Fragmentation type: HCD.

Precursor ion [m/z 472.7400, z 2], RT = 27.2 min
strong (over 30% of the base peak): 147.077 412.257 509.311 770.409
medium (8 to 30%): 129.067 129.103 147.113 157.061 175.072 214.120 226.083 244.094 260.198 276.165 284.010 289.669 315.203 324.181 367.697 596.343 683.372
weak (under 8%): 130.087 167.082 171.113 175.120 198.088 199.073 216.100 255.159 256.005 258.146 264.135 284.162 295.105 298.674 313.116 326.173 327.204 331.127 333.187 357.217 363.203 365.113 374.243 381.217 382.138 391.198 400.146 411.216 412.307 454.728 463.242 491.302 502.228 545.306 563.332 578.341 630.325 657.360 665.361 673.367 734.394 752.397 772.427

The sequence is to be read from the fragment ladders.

The precursor has m/z 472.7400 and charge 2+, which gives a neutral mass of 943.465 Da.

We read the y series from the C-terminus, starting from water plus a proton (19.018):
y1 147.113: +128.095 = K
y3 315.203: +168.090 = a gap that fits A + P (order open)
y4 412.257: +97.054 = P
y5 509.311: +97.054 = P
y6 596.343: +87.032 = S
y7 683.372: +87.029 = S
y8 770.409: +87.037 = S
From the final y ion to the whole peptide (MH+): 174.06 = possibly S + S

Together the steps give <174.06>SSSPP<168.090>K, with each open stretch written as its mass.

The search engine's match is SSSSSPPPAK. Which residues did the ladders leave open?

174.06: SS, 174.064 by calculation
168.090: PA, 168.090 by calculation
Whole peptide: calculated 943.461 Da, measured 943.465.

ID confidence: high, 99%
Fragment matches: 129.103 is y1-H2O, 130.087 is y1-NH3, 147.077 is a2, 147.113 is y1, 157.061 is b2-H2O, 175.072 is b2, 244.094 is b3-H2O, 255.159 is y5++, 289.669 is y6-H2O++, 298.674 is y6++, 315.203 is y3, 331.127 is b4-H2O, 333.187 is y7-H2O++, 363.203 is PPPA internal, 412.257 is y4, 509.311 is y5, 596.343 is y6, 665.361 is y7-H2O, 683.372 is y7, 752.397 is y8-H2O, 770.409 is y8